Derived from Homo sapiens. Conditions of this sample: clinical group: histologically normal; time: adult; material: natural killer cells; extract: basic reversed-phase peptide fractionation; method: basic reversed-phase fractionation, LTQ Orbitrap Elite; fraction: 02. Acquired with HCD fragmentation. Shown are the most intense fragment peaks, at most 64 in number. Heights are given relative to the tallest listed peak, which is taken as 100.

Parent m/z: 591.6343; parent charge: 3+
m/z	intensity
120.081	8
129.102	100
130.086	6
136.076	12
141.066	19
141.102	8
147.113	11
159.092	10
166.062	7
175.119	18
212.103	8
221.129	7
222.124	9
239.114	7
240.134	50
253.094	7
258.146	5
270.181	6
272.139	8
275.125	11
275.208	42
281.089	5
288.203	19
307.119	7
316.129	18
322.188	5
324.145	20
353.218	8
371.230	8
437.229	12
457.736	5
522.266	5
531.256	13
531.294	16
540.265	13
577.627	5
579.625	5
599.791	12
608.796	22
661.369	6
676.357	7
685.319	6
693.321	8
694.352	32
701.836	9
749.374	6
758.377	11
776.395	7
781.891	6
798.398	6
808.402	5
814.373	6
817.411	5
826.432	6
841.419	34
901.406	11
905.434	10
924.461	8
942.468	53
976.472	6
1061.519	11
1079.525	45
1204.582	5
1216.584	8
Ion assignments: y1 +R 175.119, y2 +L 288.203, y5 +YNE 694.352, y6 +F 841.419, y7 +T 942.468, y9 +HH 1216.584, y9^2 608.796, y10^2 +W 701.836, y11^2 +I 758.377, b2 +EK 258.146, b3 +I 371.230, y7-18 924.461, y8-18^2 531.256, y9-18^2 599.791, y10-17^2 693.321, y11-18^2 749.374, b2-18 240.134, b3-18 353.218, b5-18 676.357, b7-18^2 457.736, int(HT) 239.114, int(HH) 275.125, int(WH) 324.145, int(IWH) 437.229, immonium F 120.081, immonium Y 136.076, immonium W 159.092
Top candidate: EKIWHHTFYNELR, 99%
Formula: C83H117N23O21
Calculated monoisotopic mass: 1771.8794 Da
Error: +0.9 ppm
Intensity explained: 47%
Backbone bonds with an ion: 8 of 12
Residues the ladder does not order: E1-K2, Y9-E11